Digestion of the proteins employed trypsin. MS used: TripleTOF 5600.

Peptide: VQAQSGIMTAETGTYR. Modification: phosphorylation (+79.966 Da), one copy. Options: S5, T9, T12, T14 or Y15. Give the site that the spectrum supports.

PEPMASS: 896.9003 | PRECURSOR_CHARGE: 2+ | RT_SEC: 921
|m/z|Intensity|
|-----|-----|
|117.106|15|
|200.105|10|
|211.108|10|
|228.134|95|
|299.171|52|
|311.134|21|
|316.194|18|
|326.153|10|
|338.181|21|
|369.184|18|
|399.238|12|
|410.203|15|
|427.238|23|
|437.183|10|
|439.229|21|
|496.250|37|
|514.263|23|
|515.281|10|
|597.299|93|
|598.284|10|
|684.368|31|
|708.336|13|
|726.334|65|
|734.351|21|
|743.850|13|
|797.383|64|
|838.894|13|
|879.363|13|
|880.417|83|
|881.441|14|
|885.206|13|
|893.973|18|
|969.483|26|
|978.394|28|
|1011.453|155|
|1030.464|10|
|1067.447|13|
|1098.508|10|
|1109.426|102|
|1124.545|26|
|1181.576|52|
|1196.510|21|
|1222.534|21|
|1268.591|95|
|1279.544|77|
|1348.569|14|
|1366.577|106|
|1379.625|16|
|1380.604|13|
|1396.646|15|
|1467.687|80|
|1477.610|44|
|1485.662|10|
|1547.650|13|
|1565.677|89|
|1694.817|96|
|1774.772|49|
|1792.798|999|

The ions y5 at 597.299, y6 at 726.334 and b11 at 1196.510 fit T9 and not T12. It is T9, and not S5, that fits b5 at 514.263, b7 at 684.368 and y9 at 1109.426. On the basis of y5 at 597.299, y6 at 726.334 and b11 at 1196.510, the site that fits is T9, not T14. The modified residue is T9: VQAQSGIMT[Phospho]AETGTYR.

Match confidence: near certain, 99%
Peak annotations:
  1792.798 prec
  1011.453 y9-H3PO4
  1366.577 y12
  1109.426 y9
  1268.591 y12-H3PO4
  228.134 b2
  597.299 y5
  1565.677 y14
  880.417 y8-H3PO4
  1467.687 y14-H3PO4
  1279.544 y11
  726.334 y6
  797.383 y7
  1181.576 y11-H3PO4
  299.171 b3
  1477.610 y13-NH3
  496.250 y4
  684.368 b7
  978.394 y8
  969.483 b10-H3PO4
  1124.545 y10-H3PO4
  514.263 b5
  427.238 b4
  1196.510 b11
  439.229 y3
  1222.534 y10
  338.181 y2
  734.351 y14-H3PO4²⁺
  1396.646 y13-H3PO4
  410.203 b4-NH3
  1348.569 y12-H2O
  1547.650 y14-H2O
  708.336 y6-H2O
  1067.447 b10
  399.238 a4
  200.105 int. QA
  211.108 b2-NH3
  1098.508 b11-H3PO4